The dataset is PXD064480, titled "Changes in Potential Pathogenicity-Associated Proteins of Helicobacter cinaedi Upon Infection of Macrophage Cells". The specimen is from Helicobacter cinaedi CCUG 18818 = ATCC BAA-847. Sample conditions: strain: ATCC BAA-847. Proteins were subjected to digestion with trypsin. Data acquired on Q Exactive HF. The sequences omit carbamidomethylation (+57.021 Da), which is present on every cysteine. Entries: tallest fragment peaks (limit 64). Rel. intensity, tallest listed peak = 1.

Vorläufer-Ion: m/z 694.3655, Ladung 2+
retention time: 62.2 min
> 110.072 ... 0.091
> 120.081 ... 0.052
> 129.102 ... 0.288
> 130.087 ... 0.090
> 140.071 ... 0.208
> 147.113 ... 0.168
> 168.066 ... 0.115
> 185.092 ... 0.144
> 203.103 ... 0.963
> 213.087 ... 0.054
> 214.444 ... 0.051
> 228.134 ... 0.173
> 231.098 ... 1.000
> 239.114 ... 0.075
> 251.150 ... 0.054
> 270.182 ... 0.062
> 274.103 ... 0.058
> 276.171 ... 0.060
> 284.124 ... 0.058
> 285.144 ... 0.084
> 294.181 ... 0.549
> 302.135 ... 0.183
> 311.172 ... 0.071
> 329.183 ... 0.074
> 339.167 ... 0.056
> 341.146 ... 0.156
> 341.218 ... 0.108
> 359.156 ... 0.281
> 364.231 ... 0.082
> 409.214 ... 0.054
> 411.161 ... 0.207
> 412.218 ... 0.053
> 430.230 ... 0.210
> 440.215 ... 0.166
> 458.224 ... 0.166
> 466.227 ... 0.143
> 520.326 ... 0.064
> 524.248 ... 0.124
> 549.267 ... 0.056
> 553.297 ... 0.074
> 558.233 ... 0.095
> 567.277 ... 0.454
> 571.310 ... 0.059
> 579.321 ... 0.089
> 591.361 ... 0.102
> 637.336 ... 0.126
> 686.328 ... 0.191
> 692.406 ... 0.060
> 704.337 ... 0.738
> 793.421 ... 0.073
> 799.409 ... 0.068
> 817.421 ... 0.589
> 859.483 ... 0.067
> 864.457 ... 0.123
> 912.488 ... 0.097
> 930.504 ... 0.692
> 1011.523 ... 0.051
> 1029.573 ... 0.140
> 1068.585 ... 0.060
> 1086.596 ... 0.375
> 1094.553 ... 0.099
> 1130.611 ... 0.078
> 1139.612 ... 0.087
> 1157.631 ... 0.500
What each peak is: y1 147.113; y2 294.181; y4 466.227; y5 567.277; y6 704.337; y7 817.421; y8 930.504; y9 1029.573; y10 1086.596; y11 1157.631; y11²⁺ 579.321; b2 231.098; b3 302.135; b4 359.156; b5 458.224; b6 571.310; b11 1094.553; y1-H2O 129.102; y1-NH3 130.087; y2-H2O 276.171; y5-H2O 549.267; y6-H2O 686.328; y7-H2O 799.409; y8-H2O 912.488; y10-H2O 1068.585; y11-H2O 1139.612; b2-H2O 213.087; b3-H2O 284.124; b4-H2O 341.146; b5-H2O 440.215; b6-H2O 553.297; a2 203.103; a5 430.230; internal-AGV 228.134; internal-HT 239.114; internal-IH 251.150; internal-GVI 270.182; internal-TGD 274.103; internal-AGVI 341.218; internal-IIH 364.231; internal-HTGD 411.161; immonium H 110.072; immonium F 120.081
Assignment: TEAGVIIHTGDFK
Estimated confidence: near certain, 99%
PTMs: none
Taxon: Helicobacter cinaedi
Precursor neutral mass: 1386.716 Da
Stretches of unproven order: T1-E2, G10-D11